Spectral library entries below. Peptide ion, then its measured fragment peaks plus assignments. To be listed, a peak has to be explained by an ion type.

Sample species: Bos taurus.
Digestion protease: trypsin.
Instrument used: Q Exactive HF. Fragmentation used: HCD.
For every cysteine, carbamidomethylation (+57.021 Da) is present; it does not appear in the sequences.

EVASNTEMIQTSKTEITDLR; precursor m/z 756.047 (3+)
```text
1. (175.119;25) (y1)
2. (201.123;100) (a2)
3. (229.119;29) (b2)
4. (288.203;74) (y2)
5. (768.406;16) (y13++)
6. (847.452;26) (y7)
7. (883.457;15) (y15++)
8. (983.989;15) (y17++)
9. (1019.508;30) (y18++)
10. (1062.589;15) (y9)
11. (1163.622;26) (y10)
12. (1291.687;27) (y11)
```
Match probability: 99%